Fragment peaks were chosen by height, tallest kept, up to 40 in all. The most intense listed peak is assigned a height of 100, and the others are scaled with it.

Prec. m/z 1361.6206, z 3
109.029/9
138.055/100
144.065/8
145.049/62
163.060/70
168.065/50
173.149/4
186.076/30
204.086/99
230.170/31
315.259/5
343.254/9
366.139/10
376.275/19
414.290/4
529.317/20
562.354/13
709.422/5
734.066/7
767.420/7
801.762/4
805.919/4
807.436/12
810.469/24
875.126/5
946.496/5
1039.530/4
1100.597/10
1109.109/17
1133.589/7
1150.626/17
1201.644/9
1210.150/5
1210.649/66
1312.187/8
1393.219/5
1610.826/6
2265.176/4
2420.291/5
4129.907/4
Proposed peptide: [+229.1629]-IADEK[+229.1629]YN[+1864.6342]DTFWK[+229.1629] selected as M+1, probable, 90%
Modifications: a TMT 6/10/11-plex tag on the N-terminus, a TMT 6/10/11-plex tag on K5, an N-glycan of composition HexNAc2Hex9 on N7 and a TMT 6/10/11-plex tag on K12 | Theoretical neutral mass: 4080.8428 Da | Matched intensity: 70% | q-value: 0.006 | Protein match: Endoplasmin (Hsp90b1, P08113) | Protein positions: 475-486 | Species: Mus musculus
Interpreted peaks: {"HexNAc fragment": 138.055, "HexNAc fragment": 144.065, "HexNAc-2H2O": 168.065, "HexNAc-H2O": 186.076, "HexNAc": 204.086, "cleaved tag": 230.170, "a1": 315.259, "b1": 343.254, "HexHexNAc": 366.139, "y1": 376.275, "b2": 414.290, "b3": 529.317, "y2": 562.354, "y3": 709.422, "Y1 3+": 807.436, "y4": 810.469, "Y2 3+": 875.126, "y6": 1039.530, "Y0 2+": 1109.109, "Y1 2+": 1210.649, "Y2 2+": 1312.187, "Y3 2+": 1393.219, "Y1": 2420.291}

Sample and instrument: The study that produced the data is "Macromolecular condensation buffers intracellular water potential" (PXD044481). The sample material stems from Mus musculus. Conditions of this sample: material: primary lung fibroblasts; tmt channels: control, hypoosmotic, hyperosmotic, low temperature, high temperature (duplicates) mixed in one run. Digestion enzyme: trypsin. Acquired on Q Exactive with HCD.